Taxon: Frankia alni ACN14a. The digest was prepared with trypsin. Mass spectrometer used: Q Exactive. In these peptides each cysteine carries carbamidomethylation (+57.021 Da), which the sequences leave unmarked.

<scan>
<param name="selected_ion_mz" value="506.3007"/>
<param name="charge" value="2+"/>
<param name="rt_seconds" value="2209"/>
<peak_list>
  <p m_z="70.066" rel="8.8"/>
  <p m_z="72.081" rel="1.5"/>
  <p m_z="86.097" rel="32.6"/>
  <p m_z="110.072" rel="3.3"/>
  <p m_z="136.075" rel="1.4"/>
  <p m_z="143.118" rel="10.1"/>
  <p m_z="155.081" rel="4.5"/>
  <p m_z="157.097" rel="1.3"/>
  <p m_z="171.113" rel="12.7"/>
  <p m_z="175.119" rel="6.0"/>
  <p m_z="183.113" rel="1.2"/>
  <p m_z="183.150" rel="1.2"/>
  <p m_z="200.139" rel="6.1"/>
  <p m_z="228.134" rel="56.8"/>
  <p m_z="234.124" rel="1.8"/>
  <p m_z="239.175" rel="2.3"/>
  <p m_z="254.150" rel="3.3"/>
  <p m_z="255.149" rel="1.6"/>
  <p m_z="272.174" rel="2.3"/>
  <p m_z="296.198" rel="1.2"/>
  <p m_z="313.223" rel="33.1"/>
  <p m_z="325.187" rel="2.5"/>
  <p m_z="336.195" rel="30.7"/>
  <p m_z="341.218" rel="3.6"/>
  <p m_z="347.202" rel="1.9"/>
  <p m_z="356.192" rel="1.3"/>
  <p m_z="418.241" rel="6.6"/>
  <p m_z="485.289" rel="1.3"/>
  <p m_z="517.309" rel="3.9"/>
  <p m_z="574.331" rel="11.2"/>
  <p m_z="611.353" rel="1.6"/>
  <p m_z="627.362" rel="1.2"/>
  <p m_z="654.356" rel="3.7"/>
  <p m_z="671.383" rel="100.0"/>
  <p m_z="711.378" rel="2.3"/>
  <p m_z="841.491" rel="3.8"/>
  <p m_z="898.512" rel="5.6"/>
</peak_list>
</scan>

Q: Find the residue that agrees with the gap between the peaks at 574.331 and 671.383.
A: Here the gap is 97.052, a match for proline (P) with its residue mass of 97.053.

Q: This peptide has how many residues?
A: Residues: 11.

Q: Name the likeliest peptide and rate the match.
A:
1) LGGLPGVATAR | 99%

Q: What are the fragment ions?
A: P immonium at 70.07 | V immonium at 72.08 | L/I immonium at 86.10 | a2 at 143.12 | internal PG at 155.08 | internal GV at 157.10 | b2 at 171.11 | y1 at 175.12 | a3 at 200.14 | b3 at 228.13 | internal PGV at 254.15 | a4 at 313.22 | internal GGLP at 325.19 | y7^2 at 336.20 | b4 at 341.22 | y3 at 347.20 | y4 at 418.24 | y5 at 517.31 | y6 at 574.33 | y7-NH3 at 654.36 | y7 at 671.38 | y9 at 841.49 | y10 at 898.51

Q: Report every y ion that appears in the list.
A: y1, y3, y4, y5, y6, y7, y9 and y10.

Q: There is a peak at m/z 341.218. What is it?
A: The signal at m/z 341.218 is annotated b4: the first 4 residues (LGGL), charge 1+.